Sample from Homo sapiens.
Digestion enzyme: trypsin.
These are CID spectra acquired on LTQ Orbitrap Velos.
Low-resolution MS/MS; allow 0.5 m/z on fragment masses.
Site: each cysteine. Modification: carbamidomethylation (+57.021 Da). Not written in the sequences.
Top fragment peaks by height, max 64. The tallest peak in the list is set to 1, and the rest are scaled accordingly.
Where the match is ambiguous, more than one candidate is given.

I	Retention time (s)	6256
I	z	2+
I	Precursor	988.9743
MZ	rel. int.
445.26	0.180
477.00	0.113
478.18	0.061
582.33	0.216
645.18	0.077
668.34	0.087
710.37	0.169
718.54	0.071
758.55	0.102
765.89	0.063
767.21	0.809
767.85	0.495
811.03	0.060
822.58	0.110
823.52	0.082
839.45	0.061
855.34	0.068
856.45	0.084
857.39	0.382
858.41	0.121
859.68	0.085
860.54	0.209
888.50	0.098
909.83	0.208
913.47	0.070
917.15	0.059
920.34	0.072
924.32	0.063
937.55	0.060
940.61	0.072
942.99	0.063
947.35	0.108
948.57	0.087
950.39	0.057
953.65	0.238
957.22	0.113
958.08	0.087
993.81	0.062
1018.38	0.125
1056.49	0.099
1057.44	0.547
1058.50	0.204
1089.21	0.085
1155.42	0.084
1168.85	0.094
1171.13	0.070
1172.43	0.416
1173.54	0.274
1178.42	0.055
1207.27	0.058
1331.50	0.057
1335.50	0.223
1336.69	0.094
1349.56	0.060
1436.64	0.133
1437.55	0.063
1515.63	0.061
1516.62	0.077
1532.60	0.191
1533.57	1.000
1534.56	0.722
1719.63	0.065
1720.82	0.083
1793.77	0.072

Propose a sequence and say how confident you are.
- GTVGEPTYDAEFQHFLR[+10.0083] | 0.99

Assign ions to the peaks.
1533.57 = y12, 1534.56 = y12 M+1, 1057.44 = y8, 767.85 = y12²⁺, 1172.43 = y9, 857.39 = y6, 1173.54 = y9 M+1, 1335.50 = y10, 582.33 = y4, 860.54 = y14²⁺, 909.83 = y15²⁺, 1058.50 = y8 M+1, 1532.60 = b14, 445.26 = y3, 710.37 = y5, 1436.64 = y11, 858.41 = y6 M+1, 1336.69 = y10 M+1, 668.34 = y10²⁺, 1155.42 = y9-NH3, 1720.82 = y14 M+1, 1516.62 = y12-NH3, 920.34 = b9, 1719.63 = y14, 1437.55 = y11 M+1, 839.45 = y6-H2O

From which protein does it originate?
Cytoplasmic dynein 1 heavy chain 1 (DYNC1H1, Q14204), residues 3894 to 3910.

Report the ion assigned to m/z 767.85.
The ion observed at m/z 767.85 is y12²⁺. It represents the last 12 residues (PTYDAEFQHFLR), charge 2+.

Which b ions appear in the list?
b9 and b14.